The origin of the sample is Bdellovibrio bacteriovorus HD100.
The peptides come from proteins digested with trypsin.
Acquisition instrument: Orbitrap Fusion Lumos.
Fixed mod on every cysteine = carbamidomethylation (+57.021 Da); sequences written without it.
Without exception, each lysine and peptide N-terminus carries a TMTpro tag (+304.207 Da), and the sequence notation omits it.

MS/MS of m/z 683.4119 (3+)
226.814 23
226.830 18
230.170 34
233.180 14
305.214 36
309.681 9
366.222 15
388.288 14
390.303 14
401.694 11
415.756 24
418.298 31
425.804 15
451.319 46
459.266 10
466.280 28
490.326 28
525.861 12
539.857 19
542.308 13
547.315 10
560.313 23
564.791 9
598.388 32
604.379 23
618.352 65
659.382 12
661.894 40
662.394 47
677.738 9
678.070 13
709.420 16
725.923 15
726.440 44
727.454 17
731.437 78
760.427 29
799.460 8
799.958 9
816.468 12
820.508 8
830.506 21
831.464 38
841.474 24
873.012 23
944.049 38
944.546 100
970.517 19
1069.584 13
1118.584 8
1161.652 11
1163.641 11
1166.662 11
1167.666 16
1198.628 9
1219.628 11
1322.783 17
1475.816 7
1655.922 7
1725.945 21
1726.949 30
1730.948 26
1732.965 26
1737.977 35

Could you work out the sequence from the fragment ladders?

A neutral mass of 2047.214 Da follows from the precursor at m/z 683.4119 with charge 3+.

The y ladder begins at 19.018 (water plus a proton) and is read from the C-terminus:
y1 451.319: +432.301 = K(+304.21)
y2 598.388: +147.069 = F
y3 726.440: +128.052 = Q
y4 841.474: +115.034 = D
y5 970.517: +129.043 = E
y6 1069.584: +99.067 = V
y7 1198.628: +129.044 = E
From: last y ion; to: whole peptide (MH+); difference: 849.59 = a mass that would fit K(+304.21) + L/I, after taking off the terminal +304.21

The b ladder begins at 1.007 (a proton) and is read from the N-terminus:
b1 418.298: +417.291 = L/I with the terminal +304.21
b? 1322.783: +904.485 = a gap, not read here
Last b -> MH+ - H2O (whole peptide): 707.43 = a gap, not read here

Given the precursor mass, the b ion at 418.298 and the y ion at 1198.628 break bonds that are 432.30 apart: K(+304.21)

So the match is LKEVEDQFK, and its mass works out to 2047.214 Da. The steps do not tell L from I, so the letters chosen there are not shown by the ladders.

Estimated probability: 0.99
Peak assignments:
tag ion: 305.214
a1+: 390.303
b1+: 418.298
b2++: 425.804
y1+: 451.319
b3++: 490.326
b4++: 539.857
y2+: 598.388
b5++: 604.379
b6++: 661.894
b6++ iso1: 662.394
p-NH3+++: 677.738
p-NH3+++ iso1: 678.070
y3-NH3+: 709.420
b7++: 725.923
y3+: 726.440
b8++: 799.460
b8++ iso1: 799.958
y4+: 841.474
y5+: 970.517
y6+: 1069.584
y7+: 1198.628
b6+: 1322.783